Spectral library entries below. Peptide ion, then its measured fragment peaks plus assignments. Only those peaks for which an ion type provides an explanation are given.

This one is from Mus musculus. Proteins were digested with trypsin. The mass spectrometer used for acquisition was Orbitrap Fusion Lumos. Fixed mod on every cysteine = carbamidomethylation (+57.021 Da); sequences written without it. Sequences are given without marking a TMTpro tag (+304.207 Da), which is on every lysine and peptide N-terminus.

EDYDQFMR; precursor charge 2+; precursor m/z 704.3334
BEGIN PEAKS
101.072(12.8) = imm(Q),
104.053(10.6) = imm(M),
112.088(9.0) = imm(R-17),
120.081(36.1) = imm(F),
136.077(17.0) = imm(Y),
158.093(9.2) = y1-17,
175.119(59.0) = y1,
244.094(5.4) = int(DQ),
276.134(5.6) = int(QF),
289.134(9.8) = y2-17,
305.216(7.2) = intact tag,
306.161(9.2) = y2,
434.258(15.1) = b1,
436.205(5.1) = y3-17,
453.232(5.4) = y3,
522.190(4.8) = int(DYDQ),
549.290(19.1) = b2,
563.281(10.5) = y4-18,
564.261(10.5) = y4-17,
581.290(100.0) = y4,
679.298(6.0) = y5-17,
684.362(3.9) = a3,
712.353(7.7) = b3,
827.381(27.3) = b4,
859.382(70.9) = y6,
955.444(16.5) = b5,
957.401(5.4) = y7-17,
974.411(15.8) = y7
END PEAKS
Posterior probability: 99%

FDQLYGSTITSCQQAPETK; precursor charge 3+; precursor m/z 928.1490
BEGIN PEAKS
101.072(10.5) = imm(Q),
136.077(27.7) = imm(Y),
227.104(7.1) = int(PE),
257.124(7.6) = int(QQ),
289.098(12.0) = int(CQ),
389.737(8.0) = y4^2,
451.322(19.1) = y1,
552.371(27.5) = y2,
567.314(14.4) = b2,
681.413(12.9) = y3,
695.377(43.9) = b3,
778.469(100.0) = y4,
808.460(59.2) = b4,
849.504(18.4) = y5,
971.526(23.2) = b5,
1028.532(14.0) = b6,
1115.572(11.6) = b7,
1198.612(24.3) = b8-18
END PEAKS
Posterior probability: 99%

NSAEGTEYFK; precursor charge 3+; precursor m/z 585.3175
BEGIN PEAKS
102.055(39.6) = imm(E),
120.081(51.9) = imm(F),
136.076(100.0) = imm(Y),
305.216(18.8) = intact tag,
419.262(11.5) = b1,
451.324(79.7) = y1,
506.293(33.7) = b2,
549.329(6.6) = a3,
577.329(38.9) = b3,
598.391(52.8) = y2,
706.376(21.5) = b4,
761.459(13.5) = y3,
763.393(14.3) = b5,
846.433(16.9) = b6-18,
993.477(5.9) = b7
END PEAKS
Posterior probability: 99%

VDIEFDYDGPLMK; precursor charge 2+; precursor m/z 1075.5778
BEGIN PEAKS
305.217(55.4) = intact tag,
404.290(30.9) = b1,
451.324(100.0) = y1,
519.313(65.3) = b2,
582.360(24.4) = y2,
632.399(23.4) = b3,
849.521(48.6) = y5
END PEAKS
Posterior probability: 99%

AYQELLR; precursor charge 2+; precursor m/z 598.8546
BEGIN PEAKS
101.072(9.5) = imm(Q),
102.056(12.6) = imm(E),
112.087(7.7) = imm(R-17),
136.076(31.0) = imm(Y),
158.093(24.2) = y1-17,
175.120(100.0) = y1,
271.178(11.4) = y2-17,
288.205(14.0) = y2,
305.216(21.9) = intact tag,
348.256(7.5) = a1,
371.193(8.9) = int(QEL),
376.254(25.8) = b1,
384.262(11.2) = y3-17,
401.287(38.3) = y3,
421.173(20.2) = int(YQE),
530.334(10.5) = y4,
539.318(38.8) = b2,
658.386(9.7) = y5,
667.377(39.6) = b3,
768.423(14.2) = a4,
796.421(69.8) = b4,
821.460(13.6) = y6,
909.509(20.6) = b5
END PEAKS
Posterior probability: 99%

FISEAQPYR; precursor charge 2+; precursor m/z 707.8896
BEGIN PEAKS
101.072(25.0) = imm(Q),
102.056(17.9) = imm(E),
112.088(17.0) = imm(R-17),
120.081(16.2) = imm(F),
136.077(18.1) = imm(Y),
158.094(23.5) = y1-17,
175.120(80.2) = y1,
297.160(9.6) = int(AQP),
305.215(47.0) = intact tag,
321.158(35.4) = y2-17,
416.182(8.7) = int(SEAQ),
418.210(100.0) = y3-17,
424.290(17.3) = a1,
435.236(47.4) = y3,
452.281(55.0) = b1,
537.371(8.3) = a2,
546.274(9.5) = y4-17,
563.301(8.7) = y4,
565.371(30.6) = b2,
634.327(99.3) = y5,
652.407(21.3) = b3,
781.443(46.6) = b4,
850.417(34.3) = y7,
852.483(43.2) = b5,
963.499(40.6) = y8,
980.549(19.2) = b6
END PEAKS
Posterior probability: 99%